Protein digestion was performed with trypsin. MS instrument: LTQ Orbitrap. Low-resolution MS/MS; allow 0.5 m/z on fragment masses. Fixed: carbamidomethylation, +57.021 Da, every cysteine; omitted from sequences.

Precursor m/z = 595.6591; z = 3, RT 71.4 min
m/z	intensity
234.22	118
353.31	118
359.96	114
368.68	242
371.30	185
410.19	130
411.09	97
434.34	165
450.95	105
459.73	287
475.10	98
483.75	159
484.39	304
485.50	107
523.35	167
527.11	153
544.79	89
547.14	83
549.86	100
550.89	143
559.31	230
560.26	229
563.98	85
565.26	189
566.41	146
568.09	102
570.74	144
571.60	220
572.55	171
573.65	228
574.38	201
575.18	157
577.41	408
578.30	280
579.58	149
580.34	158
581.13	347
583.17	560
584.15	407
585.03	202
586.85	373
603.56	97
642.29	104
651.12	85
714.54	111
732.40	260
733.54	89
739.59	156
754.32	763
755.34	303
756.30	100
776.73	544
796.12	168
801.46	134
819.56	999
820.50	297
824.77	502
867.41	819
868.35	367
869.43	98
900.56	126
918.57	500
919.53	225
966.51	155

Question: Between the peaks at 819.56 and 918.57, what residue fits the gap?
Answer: gap=99.01; residue=valine (V); residue mass=99.07

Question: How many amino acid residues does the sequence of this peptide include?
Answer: 17 amino acid residues.

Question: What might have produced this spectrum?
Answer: HGINTSSGIVSELIHSK[+6.0201] (0.99)

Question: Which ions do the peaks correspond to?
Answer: 410.19 [y7++] | 434.34 [b9++] | 459.73 [y8++] | 483.75 [b10++] | 544.79 [y10++] | 732.40 [y6] | 733.54 [y6 isotope] | 739.59 [y14++] | 754.32 [b8] | 755.34 [b8 isotope] | 796.12 [y15++] | 801.46 [y7-H2O] | 819.56 [y7] | 820.50 [y7 isotope] | 824.77 [y16++] | 867.41 [b9] | 868.35 [b9 isotope] | 918.57 [y8] | 919.53 [y8 isotope] | 966.51 [b10]

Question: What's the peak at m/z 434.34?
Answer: Ion b9++ is the peak at m/z 434.34: the first 9 residues (HGINTSSGI), charge 2+.